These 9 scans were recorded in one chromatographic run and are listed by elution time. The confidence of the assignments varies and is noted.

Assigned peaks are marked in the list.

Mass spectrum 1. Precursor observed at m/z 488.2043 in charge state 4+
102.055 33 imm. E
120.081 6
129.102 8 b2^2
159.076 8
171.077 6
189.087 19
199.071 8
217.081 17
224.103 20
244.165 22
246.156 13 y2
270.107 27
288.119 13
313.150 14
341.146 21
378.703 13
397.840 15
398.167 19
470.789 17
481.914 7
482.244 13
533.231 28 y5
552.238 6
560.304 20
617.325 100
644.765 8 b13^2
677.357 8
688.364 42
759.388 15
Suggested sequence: KKGGADGEDDEEGEGDDAR
Reliability: tentative, 60%
Other possibilities: none found

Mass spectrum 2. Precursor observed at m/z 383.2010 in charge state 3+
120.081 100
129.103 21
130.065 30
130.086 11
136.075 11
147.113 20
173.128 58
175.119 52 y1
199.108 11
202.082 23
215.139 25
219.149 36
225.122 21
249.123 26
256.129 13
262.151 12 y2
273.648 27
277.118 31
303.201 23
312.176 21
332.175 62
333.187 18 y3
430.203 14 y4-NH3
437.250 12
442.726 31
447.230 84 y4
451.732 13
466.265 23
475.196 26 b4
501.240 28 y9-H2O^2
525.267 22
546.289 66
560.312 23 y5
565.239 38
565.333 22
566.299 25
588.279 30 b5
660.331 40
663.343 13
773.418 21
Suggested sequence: KDAC[Carbamidomethyl]IINASR
Reliability: confident, 99%
Other possibilities: none found

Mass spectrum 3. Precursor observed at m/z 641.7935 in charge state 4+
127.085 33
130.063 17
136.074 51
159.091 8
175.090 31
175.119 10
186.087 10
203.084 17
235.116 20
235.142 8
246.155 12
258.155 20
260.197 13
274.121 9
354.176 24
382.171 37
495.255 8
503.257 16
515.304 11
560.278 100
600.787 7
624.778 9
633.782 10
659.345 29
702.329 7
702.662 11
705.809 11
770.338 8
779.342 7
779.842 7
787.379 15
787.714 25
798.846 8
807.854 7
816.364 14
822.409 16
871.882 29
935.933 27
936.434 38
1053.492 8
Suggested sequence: not identified

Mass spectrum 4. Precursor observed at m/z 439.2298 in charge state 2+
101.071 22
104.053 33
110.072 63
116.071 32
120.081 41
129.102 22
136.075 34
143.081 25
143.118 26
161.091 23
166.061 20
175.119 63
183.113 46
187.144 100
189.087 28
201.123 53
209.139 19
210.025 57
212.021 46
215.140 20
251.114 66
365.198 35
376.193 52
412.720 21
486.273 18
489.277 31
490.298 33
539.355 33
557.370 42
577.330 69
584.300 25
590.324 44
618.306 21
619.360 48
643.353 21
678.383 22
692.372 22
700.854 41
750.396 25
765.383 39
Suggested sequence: not identified

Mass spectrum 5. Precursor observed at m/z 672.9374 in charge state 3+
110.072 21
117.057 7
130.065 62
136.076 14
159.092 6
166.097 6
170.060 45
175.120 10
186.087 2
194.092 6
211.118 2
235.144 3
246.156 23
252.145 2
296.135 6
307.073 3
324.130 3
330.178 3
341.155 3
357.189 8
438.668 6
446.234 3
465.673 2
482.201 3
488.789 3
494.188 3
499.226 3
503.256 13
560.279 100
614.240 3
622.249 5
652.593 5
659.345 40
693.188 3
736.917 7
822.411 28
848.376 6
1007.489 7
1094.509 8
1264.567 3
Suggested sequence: no peptide assigned

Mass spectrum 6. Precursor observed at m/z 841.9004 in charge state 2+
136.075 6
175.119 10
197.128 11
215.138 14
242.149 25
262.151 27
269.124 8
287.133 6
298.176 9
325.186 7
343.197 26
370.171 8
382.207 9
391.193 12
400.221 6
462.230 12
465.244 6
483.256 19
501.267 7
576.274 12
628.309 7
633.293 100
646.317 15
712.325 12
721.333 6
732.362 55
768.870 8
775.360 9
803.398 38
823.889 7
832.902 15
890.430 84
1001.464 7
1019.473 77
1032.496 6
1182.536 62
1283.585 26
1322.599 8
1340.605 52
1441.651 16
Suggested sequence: unassigned

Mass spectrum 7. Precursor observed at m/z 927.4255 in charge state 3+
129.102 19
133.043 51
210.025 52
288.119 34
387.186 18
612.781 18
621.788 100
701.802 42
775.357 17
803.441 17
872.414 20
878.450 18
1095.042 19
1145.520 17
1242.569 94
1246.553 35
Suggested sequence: unassigned

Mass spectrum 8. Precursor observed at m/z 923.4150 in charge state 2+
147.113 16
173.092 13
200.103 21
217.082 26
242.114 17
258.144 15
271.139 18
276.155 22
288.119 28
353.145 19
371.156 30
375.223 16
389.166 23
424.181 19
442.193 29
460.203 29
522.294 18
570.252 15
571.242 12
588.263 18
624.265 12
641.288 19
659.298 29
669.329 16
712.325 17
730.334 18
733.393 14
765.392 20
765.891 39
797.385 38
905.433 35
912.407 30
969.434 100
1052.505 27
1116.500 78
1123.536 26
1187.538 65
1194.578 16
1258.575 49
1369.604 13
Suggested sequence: unknown
Some peaks fit a peptide that may have been co-isolated: ATSEAQAAFGNGAM[Oxidation]FVEK, 2+, precursor 922.93. Ions: y1 147.11, b2 173.09, y2 276.16, y3 375.22, b4 389.17, b5 460.20, y4 522.29, b6 588.26, b7 659.30, y5 669.33, b8 730.33, y7 797.39

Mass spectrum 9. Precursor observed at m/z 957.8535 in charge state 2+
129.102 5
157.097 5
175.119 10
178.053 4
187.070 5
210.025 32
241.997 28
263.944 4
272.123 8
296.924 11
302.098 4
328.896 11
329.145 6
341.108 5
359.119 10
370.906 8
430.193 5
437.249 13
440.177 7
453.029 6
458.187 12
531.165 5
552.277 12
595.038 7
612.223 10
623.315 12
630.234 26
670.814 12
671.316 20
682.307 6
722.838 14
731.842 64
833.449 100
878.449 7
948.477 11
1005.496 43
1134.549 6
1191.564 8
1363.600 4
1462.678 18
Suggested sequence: unknown

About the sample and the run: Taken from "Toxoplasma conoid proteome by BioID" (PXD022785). This sample is of Toxoplasma gondii RH origin. About 2 billion tachyzoites given 150 µM biotin for 24 h, lysed in RIPA, streptavidin magnetic bead enrichment, on-bead trypsin digestion, C18 desalting; nano-UPLC C18 30-min gradient, Q Exactive DDA top-20 HCD, positive mode. The digesting enzyme was trypsin. The spectra were recorded on Q Exactive.